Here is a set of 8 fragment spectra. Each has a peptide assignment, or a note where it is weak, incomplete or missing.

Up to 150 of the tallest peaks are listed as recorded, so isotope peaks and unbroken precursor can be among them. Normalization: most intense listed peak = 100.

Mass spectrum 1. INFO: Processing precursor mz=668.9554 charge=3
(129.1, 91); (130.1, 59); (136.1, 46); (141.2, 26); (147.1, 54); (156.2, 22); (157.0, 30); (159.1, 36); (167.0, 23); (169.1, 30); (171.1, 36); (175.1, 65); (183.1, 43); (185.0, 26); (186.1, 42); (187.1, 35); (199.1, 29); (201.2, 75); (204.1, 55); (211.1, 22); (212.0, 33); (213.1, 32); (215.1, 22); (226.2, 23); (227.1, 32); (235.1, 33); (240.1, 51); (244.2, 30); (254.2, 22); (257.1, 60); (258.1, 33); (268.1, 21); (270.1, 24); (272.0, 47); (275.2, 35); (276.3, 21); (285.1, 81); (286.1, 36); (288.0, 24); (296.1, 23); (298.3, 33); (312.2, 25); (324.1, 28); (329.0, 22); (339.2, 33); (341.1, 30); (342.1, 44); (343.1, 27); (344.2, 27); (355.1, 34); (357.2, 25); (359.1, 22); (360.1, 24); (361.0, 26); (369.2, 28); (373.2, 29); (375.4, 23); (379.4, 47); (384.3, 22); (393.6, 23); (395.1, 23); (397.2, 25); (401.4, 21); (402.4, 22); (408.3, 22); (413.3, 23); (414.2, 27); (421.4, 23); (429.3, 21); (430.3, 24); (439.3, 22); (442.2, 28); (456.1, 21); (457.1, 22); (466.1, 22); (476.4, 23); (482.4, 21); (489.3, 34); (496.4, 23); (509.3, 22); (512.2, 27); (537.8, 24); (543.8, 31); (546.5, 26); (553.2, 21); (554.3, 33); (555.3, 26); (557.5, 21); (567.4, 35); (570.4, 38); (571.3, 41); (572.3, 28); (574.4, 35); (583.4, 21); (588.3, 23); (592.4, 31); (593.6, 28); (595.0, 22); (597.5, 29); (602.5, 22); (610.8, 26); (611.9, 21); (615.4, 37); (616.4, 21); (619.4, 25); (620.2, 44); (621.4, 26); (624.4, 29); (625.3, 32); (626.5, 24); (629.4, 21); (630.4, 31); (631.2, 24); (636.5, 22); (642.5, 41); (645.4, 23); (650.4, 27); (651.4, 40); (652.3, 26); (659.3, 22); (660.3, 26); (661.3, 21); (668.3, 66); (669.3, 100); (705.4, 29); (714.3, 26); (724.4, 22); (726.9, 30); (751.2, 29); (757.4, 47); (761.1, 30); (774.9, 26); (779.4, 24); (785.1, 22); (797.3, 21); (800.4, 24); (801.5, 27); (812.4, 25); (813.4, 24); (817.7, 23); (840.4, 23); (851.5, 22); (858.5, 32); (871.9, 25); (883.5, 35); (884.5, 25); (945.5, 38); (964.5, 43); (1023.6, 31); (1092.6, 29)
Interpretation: HFGS[+79.9663]SSETFSTHMTLAGK
Assignment confidence: 75%
Competing matches: HFGSS[+79.9663]SETFSTHMTLAGK (25%)
Peak annotations (first sequence): 129.1 [y1-H2O] | 285.1 [b2] | 257.1 [a2 or y3-H2O] | 204.1 [y2] | 147.1 [y1] | 757.4 [y7] | 342.1 [b3] | 620.2 [y6] | 186.1 [y2-H2O] | 945.5 [y9] | 275.2 [y3] | 574.4 [b10++ or y16+++] | 489.3 [y5] | 858.5 [y8] | 705.4 [y13++] | 597.5 [y11++] | 1092.6 [y10] | 714.3 [b7-H3PO4] | 840.4 [y8-H2O] | 408.3 [b8-H3PO4++] | 457.1 [b8++] | 636.5 [prec-H3PO4+++]

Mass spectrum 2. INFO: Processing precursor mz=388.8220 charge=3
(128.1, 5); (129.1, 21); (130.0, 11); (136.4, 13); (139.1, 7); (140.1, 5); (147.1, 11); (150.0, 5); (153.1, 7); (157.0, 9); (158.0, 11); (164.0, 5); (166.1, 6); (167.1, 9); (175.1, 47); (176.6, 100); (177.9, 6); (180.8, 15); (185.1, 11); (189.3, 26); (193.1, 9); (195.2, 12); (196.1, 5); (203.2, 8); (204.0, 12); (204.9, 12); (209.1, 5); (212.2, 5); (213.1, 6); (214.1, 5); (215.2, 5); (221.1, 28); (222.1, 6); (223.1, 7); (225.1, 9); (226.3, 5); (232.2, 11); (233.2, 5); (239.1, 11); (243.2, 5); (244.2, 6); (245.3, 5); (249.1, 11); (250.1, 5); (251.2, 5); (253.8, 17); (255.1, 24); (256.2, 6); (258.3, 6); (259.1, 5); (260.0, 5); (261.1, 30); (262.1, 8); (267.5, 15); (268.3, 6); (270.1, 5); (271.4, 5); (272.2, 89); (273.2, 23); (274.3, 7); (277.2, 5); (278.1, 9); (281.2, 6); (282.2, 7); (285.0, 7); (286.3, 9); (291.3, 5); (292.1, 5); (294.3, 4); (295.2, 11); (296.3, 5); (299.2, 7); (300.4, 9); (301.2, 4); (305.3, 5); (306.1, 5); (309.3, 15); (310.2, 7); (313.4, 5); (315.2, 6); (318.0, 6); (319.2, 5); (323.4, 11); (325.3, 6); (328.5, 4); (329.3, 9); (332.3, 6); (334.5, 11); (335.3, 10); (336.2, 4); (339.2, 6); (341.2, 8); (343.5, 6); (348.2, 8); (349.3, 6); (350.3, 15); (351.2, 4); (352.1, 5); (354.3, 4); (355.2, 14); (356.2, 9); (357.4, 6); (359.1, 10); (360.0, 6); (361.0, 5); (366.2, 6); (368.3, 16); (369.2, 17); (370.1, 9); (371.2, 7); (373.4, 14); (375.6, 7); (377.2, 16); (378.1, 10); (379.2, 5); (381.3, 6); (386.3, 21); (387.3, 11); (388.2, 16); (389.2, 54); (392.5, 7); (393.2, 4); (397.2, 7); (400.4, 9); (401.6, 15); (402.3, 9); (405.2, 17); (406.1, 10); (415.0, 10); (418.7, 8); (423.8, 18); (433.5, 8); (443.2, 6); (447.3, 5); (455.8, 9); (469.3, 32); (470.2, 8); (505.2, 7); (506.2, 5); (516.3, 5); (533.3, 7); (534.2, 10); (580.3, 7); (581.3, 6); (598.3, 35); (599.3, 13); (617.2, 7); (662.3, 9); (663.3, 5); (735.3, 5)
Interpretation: S[+79.9663]PTHEM[+15.9949]NPR
Assignment confidence: 80%
Competing matches: SPT[+79.9663]HEM[+15.9949]NPR (20%)
Peak annotations (first sequence): 272.2 [y2] | 175.1 [y1] | 386.3 [y3] | 400.4 [y6++] | 167.1 [b2-H3PO4] | 662.3 [y5] | 203.2 [b4-H3PO4++] | 533.3 [y4]

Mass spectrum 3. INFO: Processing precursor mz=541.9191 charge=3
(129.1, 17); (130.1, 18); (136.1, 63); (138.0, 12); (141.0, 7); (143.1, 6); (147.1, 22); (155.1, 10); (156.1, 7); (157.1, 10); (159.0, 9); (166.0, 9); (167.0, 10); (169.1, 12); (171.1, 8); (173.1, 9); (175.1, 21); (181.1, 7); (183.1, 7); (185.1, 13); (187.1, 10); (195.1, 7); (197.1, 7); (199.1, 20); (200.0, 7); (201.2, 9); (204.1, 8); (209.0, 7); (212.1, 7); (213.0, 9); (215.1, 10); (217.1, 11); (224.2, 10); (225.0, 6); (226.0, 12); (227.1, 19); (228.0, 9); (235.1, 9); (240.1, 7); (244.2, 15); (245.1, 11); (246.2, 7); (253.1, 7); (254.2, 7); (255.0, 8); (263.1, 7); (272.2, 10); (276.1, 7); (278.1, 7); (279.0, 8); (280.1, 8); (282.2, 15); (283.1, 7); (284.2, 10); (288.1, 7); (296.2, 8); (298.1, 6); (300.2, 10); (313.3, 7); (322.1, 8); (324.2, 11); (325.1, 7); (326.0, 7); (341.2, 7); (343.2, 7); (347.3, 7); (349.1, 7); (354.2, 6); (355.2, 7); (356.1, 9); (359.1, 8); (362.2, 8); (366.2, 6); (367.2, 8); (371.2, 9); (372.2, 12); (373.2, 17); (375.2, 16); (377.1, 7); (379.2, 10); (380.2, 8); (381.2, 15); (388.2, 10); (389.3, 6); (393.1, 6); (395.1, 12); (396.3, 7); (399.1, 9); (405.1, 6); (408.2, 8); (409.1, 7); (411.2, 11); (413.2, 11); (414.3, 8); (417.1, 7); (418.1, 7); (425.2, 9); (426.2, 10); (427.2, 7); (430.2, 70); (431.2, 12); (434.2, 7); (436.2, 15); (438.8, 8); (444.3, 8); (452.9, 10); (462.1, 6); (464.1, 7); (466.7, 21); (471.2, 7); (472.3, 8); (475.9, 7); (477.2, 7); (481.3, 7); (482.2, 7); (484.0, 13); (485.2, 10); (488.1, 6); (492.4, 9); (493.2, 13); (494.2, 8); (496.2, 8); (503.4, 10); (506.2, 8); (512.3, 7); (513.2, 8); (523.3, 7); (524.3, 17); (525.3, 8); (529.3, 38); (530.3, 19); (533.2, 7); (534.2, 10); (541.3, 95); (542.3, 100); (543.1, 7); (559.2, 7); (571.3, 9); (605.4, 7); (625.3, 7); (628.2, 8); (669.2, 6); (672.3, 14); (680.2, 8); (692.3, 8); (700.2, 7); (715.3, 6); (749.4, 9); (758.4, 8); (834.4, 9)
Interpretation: TPTVPDS[+79.9663]PGYVGPTR
Assignment confidence: 80%
Competing matches: T[+79.9663]PTVPDSPGYVGPTR (10%); TPT[+79.9663]VPDSPGYVGPTR (10%)
Peak annotations (first sequence): 430.2 [y4] | 136.1 [imm Y] | 529.3 [y5] | 175.1 [y1] | 199.1 [b2] | 373.2 [y3] | 431.2 [y4 iso1] | 272.2 [a3] | 300.2 [b3] | 749.4 [y7] | 171.1 [a2] | 496.2 [b5] | 692.3 [y6] | 276.1 [y2]

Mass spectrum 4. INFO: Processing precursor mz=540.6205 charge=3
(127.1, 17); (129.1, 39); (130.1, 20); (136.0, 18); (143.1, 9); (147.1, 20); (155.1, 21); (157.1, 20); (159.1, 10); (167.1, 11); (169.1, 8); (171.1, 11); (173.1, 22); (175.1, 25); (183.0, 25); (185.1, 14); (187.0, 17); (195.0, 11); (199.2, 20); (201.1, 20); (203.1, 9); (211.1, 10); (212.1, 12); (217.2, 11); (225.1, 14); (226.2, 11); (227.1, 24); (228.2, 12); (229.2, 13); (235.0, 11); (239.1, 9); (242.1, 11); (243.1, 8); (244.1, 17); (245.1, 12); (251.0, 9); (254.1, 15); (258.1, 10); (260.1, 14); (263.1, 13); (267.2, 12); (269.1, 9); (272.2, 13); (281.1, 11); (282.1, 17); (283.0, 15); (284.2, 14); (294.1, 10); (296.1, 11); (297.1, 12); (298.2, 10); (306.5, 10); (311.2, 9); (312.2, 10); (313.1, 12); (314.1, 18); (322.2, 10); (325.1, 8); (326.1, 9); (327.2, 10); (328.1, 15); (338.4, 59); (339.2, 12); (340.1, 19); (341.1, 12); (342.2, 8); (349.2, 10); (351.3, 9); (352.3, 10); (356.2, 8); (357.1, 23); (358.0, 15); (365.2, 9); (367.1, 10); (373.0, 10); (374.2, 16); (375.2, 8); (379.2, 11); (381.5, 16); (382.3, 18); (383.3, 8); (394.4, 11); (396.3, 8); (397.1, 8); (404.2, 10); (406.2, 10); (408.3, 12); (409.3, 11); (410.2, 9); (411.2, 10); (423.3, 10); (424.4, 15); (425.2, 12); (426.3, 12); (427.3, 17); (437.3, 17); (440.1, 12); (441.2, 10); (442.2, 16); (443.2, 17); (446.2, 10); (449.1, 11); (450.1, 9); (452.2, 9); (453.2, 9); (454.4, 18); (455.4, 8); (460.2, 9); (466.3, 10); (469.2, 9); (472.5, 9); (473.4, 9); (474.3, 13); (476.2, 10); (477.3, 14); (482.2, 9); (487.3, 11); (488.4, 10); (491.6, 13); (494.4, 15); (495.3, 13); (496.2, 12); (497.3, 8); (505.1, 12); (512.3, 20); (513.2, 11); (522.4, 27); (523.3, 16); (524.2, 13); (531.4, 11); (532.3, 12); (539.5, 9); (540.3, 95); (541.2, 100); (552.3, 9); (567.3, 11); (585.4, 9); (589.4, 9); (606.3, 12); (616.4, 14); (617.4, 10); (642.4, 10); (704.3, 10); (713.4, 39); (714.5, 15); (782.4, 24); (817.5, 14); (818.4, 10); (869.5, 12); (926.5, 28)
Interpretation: no reliable match

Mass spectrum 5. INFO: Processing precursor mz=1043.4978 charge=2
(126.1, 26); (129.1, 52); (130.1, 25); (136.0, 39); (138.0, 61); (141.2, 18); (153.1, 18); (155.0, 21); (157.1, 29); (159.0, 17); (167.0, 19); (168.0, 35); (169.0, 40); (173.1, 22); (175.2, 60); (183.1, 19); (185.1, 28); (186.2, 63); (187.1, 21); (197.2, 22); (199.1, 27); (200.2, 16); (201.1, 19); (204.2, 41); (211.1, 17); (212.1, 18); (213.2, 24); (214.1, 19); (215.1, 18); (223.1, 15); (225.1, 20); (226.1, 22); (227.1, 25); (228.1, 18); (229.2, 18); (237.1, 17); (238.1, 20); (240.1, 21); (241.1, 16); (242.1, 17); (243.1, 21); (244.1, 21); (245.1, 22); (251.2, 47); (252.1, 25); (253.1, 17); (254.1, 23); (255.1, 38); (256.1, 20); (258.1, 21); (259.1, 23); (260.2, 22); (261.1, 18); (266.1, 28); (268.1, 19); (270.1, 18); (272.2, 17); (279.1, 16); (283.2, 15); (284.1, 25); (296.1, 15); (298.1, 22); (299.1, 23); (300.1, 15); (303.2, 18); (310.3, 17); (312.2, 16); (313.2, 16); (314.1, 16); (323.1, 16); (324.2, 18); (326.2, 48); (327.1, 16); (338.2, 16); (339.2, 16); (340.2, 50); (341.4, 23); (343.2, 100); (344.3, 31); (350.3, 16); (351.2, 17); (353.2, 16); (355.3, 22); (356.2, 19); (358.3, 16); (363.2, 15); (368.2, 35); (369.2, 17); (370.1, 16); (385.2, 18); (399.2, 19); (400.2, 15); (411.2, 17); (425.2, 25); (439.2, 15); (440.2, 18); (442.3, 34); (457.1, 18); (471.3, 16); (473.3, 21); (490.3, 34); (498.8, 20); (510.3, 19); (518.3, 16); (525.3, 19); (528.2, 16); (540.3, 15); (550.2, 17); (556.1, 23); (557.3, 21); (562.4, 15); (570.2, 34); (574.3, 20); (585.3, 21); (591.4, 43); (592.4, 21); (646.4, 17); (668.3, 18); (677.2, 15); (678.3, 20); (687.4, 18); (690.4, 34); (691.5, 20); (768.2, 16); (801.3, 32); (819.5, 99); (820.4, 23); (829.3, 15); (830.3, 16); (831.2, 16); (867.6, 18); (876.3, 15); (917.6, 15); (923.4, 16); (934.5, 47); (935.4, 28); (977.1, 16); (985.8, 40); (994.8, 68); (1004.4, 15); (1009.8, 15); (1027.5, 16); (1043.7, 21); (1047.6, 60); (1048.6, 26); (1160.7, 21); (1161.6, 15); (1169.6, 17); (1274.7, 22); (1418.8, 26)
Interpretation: KGSIS[+79.9663]DGSNILDEVTFPAR
Assignment confidence: 80%
Competing matches: KGS[+79.9663]ISDGSNILDEVTFPAR (15%)
Peak annotations (first sequence): 343.2 [y3] | 819.5 [y7] | 994.8 [prec-H3PO4++] | 186.2 [b2] | 175.2 [y1] | 1047.6 [y9] | 326.2 [y3-NH3] | 934.5 [y8] | 591.4 [y5] | 169.0 [b2-NH3] | 255.1 [b3-H2O] | 368.2 [b4-H2O] | 570.2 [b6-H3PO4] | 490.3 [y4] | 690.4 [y6] | 157.1 [y1-H2O] | 935.4 [y8 iso1] | 1418.8 [y13] | 1048.6 [y9 iso1] | 820.4 [y7 iso1] | 1274.7 [y11] | 245.1 [a3] | 1160.7 [y10] | 592.4 [y5 iso1] | 473.3 [y4-NH3] | 574.3 [y5-NH3] | 691.5 [y6 iso1] | 525.3 [a5] | 229.2 [y2-NH3] | 668.3 [b6] | 1169.6 [b12-H3PO4] | 358.3 [a4] | 1161.6 [y10 iso1]

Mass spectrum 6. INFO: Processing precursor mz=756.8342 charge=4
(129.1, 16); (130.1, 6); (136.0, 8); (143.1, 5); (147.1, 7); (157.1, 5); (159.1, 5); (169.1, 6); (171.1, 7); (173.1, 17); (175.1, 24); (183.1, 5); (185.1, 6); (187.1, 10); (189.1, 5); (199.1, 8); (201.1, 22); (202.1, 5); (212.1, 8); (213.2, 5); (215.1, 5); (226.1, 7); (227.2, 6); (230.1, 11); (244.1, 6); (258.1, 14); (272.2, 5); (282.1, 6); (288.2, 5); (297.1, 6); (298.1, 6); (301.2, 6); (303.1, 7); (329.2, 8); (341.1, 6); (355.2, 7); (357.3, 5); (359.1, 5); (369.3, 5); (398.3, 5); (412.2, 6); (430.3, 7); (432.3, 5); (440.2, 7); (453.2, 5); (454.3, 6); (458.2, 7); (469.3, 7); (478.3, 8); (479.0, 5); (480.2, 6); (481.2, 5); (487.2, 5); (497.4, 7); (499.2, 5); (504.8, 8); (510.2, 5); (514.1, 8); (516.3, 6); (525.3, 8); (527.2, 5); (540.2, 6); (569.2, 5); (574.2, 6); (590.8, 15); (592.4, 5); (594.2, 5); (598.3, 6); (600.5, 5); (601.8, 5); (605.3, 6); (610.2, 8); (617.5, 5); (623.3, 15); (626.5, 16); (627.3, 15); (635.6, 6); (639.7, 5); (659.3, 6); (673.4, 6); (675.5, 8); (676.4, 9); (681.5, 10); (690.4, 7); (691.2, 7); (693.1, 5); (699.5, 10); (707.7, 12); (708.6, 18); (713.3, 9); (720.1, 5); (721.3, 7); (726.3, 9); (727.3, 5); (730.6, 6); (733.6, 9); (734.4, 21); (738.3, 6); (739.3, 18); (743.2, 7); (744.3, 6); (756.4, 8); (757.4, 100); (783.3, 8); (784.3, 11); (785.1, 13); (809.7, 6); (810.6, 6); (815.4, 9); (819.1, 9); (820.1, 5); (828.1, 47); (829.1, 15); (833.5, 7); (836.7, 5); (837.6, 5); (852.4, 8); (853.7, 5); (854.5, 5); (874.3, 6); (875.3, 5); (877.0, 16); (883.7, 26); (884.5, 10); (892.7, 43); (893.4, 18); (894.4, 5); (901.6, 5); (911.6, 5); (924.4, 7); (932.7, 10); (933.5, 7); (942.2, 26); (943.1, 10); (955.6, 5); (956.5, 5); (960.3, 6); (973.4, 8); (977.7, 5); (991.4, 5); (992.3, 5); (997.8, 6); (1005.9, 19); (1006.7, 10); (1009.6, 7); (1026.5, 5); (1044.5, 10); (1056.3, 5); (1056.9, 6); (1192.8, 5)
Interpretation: AEGATLSNATGAVESTSQAGDRGS[+79.9663]VSSYDR
Assignment confidence: 85%
Competing matches: AEGATLSNATGAVESTSQAGDRGSVS[+79.9663]SYDR (10%)
Peak annotations (first sequence): 828.1 [y24+++ or y16-H3PO4++] | 942.2 [y28+++ or y18-H3PO4++] | 175.1 [y1] | 201.1 [b2] | 893.4 [y7] | 739.3 [y13++] | 173.1 [a2] | 626.5 [y12-H3PO4++] | 877.0 [y16++] | 627.3 [y5] | 590.8 [y11-H3PO4++] | 258.1 [b3] | 230.1 [a3] | 1044.5 [b12] | 815.4 [b9] | 136.0 [imm Y] | 525.3 [b6-H2O] | 329.2 [b4] | 973.4 [b11] | 852.4 [y8-H3PO4] | 610.2 [y5-NH3] | 833.5 [y15++] | 430.3 [b5] | 540.2 [y4] | 412.2 [b5-H2O] | 183.1 [b2-H2O] | 956.5 [b11-NH3] | 894.4 [y7 iso1] | 453.2 [y3]

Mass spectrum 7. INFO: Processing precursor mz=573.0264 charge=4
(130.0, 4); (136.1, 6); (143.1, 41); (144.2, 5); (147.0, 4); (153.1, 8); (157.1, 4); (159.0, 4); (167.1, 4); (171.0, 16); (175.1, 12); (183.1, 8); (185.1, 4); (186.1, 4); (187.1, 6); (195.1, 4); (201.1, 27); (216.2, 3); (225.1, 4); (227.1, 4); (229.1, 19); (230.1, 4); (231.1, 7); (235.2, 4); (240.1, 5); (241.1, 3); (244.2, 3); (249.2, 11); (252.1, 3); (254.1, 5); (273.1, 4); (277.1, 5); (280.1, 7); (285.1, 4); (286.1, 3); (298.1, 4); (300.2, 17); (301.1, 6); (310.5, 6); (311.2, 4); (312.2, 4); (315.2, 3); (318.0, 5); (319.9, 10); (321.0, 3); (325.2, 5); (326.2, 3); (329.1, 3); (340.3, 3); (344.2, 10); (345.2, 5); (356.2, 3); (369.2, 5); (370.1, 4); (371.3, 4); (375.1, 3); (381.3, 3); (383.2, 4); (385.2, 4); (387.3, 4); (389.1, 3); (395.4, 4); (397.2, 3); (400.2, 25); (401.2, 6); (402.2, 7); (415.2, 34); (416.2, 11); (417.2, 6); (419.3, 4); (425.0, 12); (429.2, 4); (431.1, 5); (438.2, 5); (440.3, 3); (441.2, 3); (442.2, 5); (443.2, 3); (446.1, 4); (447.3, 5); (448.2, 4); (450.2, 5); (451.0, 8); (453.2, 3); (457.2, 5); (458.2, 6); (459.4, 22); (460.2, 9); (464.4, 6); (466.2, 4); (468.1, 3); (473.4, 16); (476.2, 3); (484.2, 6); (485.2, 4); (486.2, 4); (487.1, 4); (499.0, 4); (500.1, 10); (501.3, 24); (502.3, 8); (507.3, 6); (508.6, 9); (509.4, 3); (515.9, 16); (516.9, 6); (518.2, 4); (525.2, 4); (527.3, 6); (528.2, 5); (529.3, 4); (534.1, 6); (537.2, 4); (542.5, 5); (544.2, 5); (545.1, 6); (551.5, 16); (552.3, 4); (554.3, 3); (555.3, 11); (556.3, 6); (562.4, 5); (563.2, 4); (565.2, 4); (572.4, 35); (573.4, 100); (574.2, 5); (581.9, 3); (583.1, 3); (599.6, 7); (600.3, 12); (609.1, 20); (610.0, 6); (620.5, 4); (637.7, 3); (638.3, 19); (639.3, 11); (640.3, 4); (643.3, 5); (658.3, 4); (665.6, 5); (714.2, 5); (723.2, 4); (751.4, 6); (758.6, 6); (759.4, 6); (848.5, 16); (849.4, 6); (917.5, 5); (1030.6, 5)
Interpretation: GIEFPMADLDALS[+79.9663]PIHTPQR picked at isotope +1
Assignment confidence: 99%
Competing matches: none close
Peak annotations: 143.1 [a2] | 400.2 [y3] | 501.3 [y4] | 459.4 [y8-H3PO4++] | 638.3 [y5] | 300.2 [b3] | 515.9 [y9-H3PO4++] | 171.0 [b2] | 551.5 [y10-H3PO4++] | 848.5 [y7] | 175.1 [y1] | 600.3 [y10++] | 502.3 [y4 iso1] | 153.1 [b2-H2O] | 751.4 [y6] | 401.2 [y3 iso1] | 849.4 [y7 iso1] | 1030.6 [y9-H3PO4] | 917.5 [y8-H3PO4] | 544.2 [b5] | 447.3 [b4] | 157.1 [y1-H2O] | 429.2 [b4-H2O]

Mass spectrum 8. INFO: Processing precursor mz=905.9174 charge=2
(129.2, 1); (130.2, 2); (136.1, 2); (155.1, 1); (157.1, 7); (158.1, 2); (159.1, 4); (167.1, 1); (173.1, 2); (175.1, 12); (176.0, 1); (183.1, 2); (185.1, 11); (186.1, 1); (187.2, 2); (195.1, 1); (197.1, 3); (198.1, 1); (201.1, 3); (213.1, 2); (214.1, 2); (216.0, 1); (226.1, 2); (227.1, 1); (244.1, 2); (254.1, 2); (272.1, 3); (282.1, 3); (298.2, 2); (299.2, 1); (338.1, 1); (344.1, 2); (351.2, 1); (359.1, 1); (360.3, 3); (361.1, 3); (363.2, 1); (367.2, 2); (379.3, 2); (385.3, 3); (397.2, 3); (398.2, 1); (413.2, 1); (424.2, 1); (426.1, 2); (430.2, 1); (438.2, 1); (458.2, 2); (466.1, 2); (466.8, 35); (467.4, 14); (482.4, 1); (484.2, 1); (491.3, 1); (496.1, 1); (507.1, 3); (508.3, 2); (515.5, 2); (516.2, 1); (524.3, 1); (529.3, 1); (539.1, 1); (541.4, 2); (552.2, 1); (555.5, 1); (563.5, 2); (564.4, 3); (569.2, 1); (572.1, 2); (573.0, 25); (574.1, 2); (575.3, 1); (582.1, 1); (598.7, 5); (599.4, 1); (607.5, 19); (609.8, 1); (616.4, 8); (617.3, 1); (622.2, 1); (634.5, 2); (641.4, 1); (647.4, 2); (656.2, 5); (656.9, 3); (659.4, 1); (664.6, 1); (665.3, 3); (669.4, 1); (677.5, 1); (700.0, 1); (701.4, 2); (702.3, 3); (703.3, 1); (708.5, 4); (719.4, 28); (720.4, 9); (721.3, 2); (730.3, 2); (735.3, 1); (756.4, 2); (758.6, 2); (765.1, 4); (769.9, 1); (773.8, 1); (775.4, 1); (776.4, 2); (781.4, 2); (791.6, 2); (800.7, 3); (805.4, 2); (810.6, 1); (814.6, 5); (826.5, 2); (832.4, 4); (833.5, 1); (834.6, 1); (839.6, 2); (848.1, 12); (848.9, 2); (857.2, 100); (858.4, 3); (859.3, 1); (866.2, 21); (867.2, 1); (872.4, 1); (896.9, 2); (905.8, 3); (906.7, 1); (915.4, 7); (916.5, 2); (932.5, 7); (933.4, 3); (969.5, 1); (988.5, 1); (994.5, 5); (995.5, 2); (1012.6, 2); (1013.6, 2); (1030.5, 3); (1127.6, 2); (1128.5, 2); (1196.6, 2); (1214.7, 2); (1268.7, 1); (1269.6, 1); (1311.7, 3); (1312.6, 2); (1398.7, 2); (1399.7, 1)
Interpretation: LALSDS[+79.9663]PDGRPGGFWR
Assignment confidence: 95%
Competing matches: none close
Peak annotations: 857.2 [prec-H3PO4++] | 466.8 [y8++] | 719.4 [y6] | 573.0 [y10++] | 607.5 [y11-H3PO4++] | 175.1 [y1] | 185.1 [b2] | 720.4 [y6 iso1] | 915.4 [y8-NH3] | 932.5 [y8] | 994.5 [b10-H3PO4] | 159.1 [imm W] | 708.5 [y13-H3PO4++] | 1311.7 [y11] | 1030.5 [y9-NH3] | 933.4 [y8 iso1] | 385.3 [b4] | 702.3 [y6-NH3] | 298.2 [b3] | 916.5 [y8-NH3 iso1] | 367.2 [b4-H2O] | 781.4 [b8-H3PO4] | 344.1 [y2-NH3] | 508.3 [y3] | 1127.6 [y10-NH3] | 995.5 [b10-H3PO4 iso1] | 1312.6 [y11 iso1] | 703.3 [y6-NH3 iso1]

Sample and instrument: Sample origin: Mus musculus. Acquisition was done on Orbitrap Fusion Lumos. The fragment scans are low resolution (about ±0.5 m/z).